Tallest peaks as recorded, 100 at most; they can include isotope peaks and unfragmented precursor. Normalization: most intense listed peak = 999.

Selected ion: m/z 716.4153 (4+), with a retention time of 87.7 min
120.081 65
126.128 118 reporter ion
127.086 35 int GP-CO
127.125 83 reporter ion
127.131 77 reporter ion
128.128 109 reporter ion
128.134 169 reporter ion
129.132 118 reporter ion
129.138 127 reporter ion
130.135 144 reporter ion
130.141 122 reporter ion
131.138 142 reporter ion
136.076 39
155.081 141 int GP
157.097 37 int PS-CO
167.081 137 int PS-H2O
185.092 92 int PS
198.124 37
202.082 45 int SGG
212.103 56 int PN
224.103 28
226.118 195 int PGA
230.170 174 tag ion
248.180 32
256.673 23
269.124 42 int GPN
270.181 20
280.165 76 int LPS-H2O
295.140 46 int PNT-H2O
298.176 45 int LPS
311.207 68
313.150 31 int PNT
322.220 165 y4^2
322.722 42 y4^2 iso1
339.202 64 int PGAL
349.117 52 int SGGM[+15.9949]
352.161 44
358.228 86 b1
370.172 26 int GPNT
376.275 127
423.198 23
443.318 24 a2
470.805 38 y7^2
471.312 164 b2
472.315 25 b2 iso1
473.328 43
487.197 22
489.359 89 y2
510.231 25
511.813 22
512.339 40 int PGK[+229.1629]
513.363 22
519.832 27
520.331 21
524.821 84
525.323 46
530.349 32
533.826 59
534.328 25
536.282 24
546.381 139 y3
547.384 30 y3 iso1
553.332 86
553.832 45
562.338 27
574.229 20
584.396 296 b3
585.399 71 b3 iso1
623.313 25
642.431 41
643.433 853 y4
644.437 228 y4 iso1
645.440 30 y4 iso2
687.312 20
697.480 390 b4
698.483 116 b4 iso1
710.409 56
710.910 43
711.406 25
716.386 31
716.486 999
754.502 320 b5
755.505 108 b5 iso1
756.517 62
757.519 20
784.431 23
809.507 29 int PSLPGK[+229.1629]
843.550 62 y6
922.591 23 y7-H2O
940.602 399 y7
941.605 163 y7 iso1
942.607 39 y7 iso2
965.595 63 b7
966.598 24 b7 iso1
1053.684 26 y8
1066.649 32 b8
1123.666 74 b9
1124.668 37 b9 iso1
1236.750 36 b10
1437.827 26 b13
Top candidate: [+229.1629]-QILLGPNTGLSGGM[+15.9949]PGALPSLPGK[+229.1629]L
Est. probability: 99%
Modified residues: a TMT 6/10/11-plex tag on the N-terminus, oxidation on M14 and a TMT 6/10/11-plex tag on K24
Molecular formula: C123[13C]8H222N30[15N]2O36S
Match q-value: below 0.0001
Measured neutral mass: 2861.632 Da
Order not fixed by the main ion series: P6-N7, S11-G13, M14-A17, S20-L21, K24-L25

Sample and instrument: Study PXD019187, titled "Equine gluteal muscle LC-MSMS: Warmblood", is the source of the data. This sample is of Equus caballus origin. Recorded for this sample: strain: Warmblood; material: gluteus medius muscle; mixed groups: myofibrillar myopathy and control horses in one TMT10 set; extract: RIPA buffer protein extract, tryptic peptides. Peptides were produced with trypsin as the protease. Acquisition was done on Q Exactive HF.